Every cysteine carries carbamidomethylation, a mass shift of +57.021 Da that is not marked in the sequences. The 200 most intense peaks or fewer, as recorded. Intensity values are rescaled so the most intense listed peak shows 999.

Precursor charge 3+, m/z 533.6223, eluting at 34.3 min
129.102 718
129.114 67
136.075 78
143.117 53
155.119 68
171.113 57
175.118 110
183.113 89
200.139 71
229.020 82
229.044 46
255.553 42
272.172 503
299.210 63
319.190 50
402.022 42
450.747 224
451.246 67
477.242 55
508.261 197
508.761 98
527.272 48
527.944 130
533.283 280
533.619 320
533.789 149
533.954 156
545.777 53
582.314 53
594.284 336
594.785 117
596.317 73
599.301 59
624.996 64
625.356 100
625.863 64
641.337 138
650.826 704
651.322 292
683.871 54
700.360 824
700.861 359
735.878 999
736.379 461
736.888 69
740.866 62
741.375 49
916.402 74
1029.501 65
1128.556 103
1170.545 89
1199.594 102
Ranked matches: {"KAVLGDDEITREPR": 0.99}
Modifications: none
Source protein: Disks large homolog 1 (DLG1, Q12959)
Neutral mass: 1597.845 Da
Order not fixed by the main ion series: G5-D6, E8-E12
Ion assignments: 175.118 y1; 272.172 y2; 450.747 y7^2+; 508.261 y8^2+; 594.284 y10^2+; 650.826 y11^2+; 700.360 y12^2+; 735.878 y13^2+; 200.139 b2; 299.210 b3; 641.337 y5-NH3; 1170.545 y10-NH3; 183.113 b2-NH3; 527.944 prec-NH3^3+; 533.619 prec^3+; 143.117 int AV-CO; 171.113 int AV; 129.114 R immonium; 451.246 y7^2+ M+1; 508.761 y8^2+ M+1; 533.954 prec^3+ M+1; 594.785 y10^2+ M+1; 651.322 y11^2+ M+1; 700.861 y12^2+ M+1; 736.379 y13^2+ M+1

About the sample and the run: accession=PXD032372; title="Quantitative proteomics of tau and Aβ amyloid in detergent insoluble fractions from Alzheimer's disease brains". This one is from Homo sapiens. 1% sarkosyl extraction of frontal cortex, 100,000g pellet, trypsin or Lys-N digestion, stable isotope labelled standards, label-free LC-MS/MS on Orbitrap. The enzyme used for digestion was Lys-N. MS instrument: Orbitrap Eclipse | fragmentation: HCD.